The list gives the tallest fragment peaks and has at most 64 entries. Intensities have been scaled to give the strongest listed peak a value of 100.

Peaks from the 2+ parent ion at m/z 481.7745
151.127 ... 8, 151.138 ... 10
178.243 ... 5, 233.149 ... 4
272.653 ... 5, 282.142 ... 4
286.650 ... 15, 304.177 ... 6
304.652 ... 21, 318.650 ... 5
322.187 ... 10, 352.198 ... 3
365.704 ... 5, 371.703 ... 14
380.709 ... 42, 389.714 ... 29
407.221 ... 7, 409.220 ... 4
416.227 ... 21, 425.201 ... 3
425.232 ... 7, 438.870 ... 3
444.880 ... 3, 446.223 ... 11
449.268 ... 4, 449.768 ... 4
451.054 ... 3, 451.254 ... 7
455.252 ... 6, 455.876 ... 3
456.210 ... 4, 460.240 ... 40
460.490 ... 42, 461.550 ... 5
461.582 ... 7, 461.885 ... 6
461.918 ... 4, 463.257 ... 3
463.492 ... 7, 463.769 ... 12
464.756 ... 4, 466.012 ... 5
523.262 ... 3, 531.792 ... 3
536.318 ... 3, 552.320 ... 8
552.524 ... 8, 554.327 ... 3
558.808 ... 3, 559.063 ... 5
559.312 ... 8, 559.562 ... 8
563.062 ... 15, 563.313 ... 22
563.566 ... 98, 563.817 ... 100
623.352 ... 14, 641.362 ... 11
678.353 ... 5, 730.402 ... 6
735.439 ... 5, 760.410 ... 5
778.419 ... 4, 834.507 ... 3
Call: ALHSAIHTI
Confidence in the match: 70%
Runners-up: LAHLTGHTL [30%]
Different peptides fit this precursor.
Measured neutral mass: 961.534 Da
Annotated peaks, taking the likeliest candidate: 233.149 -> y2, 304.177 -> b3-H2O, 322.187 -> b3, 352.198 -> y3-H2O, 365.704 -> b7(2+), 380.709 -> y7-H2O(2+), 389.714 -> y7(2+), 407.221 -> b8-H2O(2+), 409.220 -> b4, 416.227 -> b8(2+), 536.318 -> y5-H2O, 554.327 -> y5, 623.352 -> y6-H2O, 641.362 -> y6, 730.402 -> b7, 760.410 -> y7-H2O, 778.419 -> y7

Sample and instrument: The biological source of the sample is Homo sapiens. Immunopeptidome study searching for HLA class I ligands derived from upstream open reading frames (uORFs) in malignant and benign tissues to find tumor-associated antigens. This deposit holds only benign CD34-enriched hematopoietic progenitor cells from five donors, each measured in 3 to 5 technical replicate injections. Sample details: material: CD34-enriched hematopoietic progenitor cells from mobilized blood; clinical group: benign (no hematological malignancy); extract: HLA class I peptides (W6/32 immunoaffinity); method: nano-LC-MS/MS, Orbitrap Fusion Lumos, CID, positive. Digestion protocol: none (no protease). Fragmentation | CID.